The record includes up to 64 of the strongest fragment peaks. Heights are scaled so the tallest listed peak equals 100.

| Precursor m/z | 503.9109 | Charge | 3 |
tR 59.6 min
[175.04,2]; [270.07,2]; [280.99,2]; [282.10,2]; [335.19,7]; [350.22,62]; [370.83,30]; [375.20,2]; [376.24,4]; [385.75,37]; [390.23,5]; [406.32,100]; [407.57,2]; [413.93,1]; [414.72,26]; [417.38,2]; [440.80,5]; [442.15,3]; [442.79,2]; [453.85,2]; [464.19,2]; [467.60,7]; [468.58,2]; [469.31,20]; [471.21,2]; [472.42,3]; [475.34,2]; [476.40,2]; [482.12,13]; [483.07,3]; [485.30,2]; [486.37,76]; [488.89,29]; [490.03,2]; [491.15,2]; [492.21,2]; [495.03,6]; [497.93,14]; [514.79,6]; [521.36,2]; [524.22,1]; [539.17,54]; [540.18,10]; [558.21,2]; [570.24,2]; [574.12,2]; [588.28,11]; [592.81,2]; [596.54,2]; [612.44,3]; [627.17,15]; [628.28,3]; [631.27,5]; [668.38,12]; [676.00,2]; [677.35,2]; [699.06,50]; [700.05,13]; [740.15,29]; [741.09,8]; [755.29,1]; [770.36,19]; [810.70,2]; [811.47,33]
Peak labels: 175.04 -> y1, 335.19 -> y2, 482.12 -> y3, 539.17 -> y4, 699.06 -> y5, 350.22 -> y5++, 770.36 -> y6, 385.75 -> y6++, 442.15 -> y7++, 627.17 -> b3, 740.15 -> b4, 370.83 -> b4++, 811.47 -> b5, 406.32 -> b5++, 486.37 -> b6++, 588.28 -> b8++, 668.38 -> b9++, 497.93 -> precursor-H2O+++, 483.07 -> y3 13C, 540.18 -> y4 13C, 628.28 -> b3 13C, 700.05 -> y5 13C, 741.09 -> b4 13C
First choice: [TMT6plex]-AYYLAC[Carbamidomethyl]GFC[Carbamidomethyl]R (prob. 0.99)
PTMs: a TMT 6/10/11-plex tag on the N-terminus, carbamidomethylation on C6 and carbamidomethylation on C9; Elemental formula: C65[13C]4H101N16[15N]O17S2; Theoretical neutral mass: 1508.7107 Da; Precursor mass error: +0.1 ppm; Explained intensity: 78%; Bond coverage: 7 of 9; Protein match: Dynactin subunit 4 (Dctn4, Q8CBY8); Observed mass: 1508.711 Da

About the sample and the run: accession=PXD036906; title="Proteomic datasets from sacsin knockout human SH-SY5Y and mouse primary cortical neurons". The sample is from Mus musculus. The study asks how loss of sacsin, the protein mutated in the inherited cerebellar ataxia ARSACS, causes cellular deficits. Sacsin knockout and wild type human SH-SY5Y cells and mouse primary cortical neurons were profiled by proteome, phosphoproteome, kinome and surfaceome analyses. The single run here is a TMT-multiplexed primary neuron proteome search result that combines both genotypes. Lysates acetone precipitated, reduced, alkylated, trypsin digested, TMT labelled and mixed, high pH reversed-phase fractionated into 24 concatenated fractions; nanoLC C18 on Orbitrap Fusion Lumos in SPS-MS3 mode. Protein cleavage by trypsin. Spectra were acquired by CID fragmentation. Fragment tolerance: 0.5 m/z.